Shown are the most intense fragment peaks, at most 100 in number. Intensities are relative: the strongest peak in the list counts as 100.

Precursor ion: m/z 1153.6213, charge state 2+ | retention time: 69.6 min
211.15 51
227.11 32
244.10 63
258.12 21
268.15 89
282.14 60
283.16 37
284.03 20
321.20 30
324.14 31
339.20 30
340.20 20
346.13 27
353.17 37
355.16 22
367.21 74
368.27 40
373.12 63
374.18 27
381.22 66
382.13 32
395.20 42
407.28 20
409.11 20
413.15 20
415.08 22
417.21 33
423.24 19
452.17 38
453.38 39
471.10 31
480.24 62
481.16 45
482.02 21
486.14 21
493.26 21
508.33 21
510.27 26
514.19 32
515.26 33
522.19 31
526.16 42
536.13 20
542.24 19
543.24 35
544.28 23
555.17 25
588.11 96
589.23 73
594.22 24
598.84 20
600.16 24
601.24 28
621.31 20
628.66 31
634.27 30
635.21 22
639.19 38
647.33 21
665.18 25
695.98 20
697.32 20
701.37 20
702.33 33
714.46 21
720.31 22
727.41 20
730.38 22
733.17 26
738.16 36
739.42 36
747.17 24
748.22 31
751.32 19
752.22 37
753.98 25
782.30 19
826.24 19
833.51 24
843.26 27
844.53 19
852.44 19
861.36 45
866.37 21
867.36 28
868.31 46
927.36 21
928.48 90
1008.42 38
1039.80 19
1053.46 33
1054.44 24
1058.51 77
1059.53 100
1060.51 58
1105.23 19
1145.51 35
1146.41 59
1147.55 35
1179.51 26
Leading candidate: EDAPLIVLFYSPPLYPAVSSK - 90%
Mods: none
Calculated mass: 2305.2246 Da
Error: +1.5 ppm
Backbone bonds with an ion: 9 of 20
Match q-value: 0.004
Source protein: Uncharacterized protein YqjN (yqjN, P54551)
Organism: Bacillus subtilis
Marked peaks:
321.20,y3
413.15,b4
526.16,b5
588.11,y6
621.31,b6-H2O
639.19,b6
720.31,b7-H2O
738.16,b7
751.32,y7
833.51,b8-H2O
1058.51,y10
1145.51,y11

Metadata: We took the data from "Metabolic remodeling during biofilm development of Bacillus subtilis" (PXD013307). The origin of the sample is Bacillus subtilis subsp. subtilis NCIB 3610 = ATCC 6051 = DSM 10. Peptides were generated by digestion with trypsin. Ion dissociation was performed by HCD. Fragments were measured at unit resolution, so match them within 0.5 m/z.